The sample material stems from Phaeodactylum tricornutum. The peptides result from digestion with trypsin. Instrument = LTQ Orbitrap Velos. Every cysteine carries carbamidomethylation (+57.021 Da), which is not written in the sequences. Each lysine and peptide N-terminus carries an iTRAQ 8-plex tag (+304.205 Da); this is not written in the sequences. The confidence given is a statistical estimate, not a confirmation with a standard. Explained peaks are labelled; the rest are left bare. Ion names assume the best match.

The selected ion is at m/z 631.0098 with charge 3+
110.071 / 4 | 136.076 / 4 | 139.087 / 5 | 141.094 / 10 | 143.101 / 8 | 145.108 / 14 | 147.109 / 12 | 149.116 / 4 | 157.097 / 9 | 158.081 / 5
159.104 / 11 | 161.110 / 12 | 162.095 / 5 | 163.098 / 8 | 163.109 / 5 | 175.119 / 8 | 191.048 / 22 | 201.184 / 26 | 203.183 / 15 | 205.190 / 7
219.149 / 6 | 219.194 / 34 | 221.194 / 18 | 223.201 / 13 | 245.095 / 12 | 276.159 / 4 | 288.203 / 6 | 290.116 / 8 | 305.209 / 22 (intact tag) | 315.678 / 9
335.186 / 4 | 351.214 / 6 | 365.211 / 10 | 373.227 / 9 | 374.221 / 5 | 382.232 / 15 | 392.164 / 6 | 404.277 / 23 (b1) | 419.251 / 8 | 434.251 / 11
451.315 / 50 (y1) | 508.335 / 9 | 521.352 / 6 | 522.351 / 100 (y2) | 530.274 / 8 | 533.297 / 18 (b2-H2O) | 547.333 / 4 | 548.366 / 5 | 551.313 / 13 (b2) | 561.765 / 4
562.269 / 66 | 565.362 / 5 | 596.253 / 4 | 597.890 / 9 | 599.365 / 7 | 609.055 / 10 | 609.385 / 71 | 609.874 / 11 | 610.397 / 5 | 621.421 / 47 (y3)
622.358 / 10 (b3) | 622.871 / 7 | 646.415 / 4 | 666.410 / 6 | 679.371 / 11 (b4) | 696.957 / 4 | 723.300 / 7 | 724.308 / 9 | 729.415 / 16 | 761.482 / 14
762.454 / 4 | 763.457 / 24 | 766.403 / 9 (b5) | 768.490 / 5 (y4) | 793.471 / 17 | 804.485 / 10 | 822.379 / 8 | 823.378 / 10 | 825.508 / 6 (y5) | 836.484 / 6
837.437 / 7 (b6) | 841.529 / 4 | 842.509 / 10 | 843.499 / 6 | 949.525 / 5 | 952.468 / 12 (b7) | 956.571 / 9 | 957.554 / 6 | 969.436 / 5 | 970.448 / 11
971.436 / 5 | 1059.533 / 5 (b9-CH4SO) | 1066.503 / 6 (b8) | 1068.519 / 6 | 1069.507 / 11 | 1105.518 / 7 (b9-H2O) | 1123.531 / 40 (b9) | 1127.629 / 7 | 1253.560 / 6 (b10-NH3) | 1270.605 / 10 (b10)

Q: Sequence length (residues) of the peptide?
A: It contains 13 residues.

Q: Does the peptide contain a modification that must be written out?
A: Yes, it is modified: oxidation on M2.

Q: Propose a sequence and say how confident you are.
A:
  VM(+15.99)AGSADNGFVAK: 99%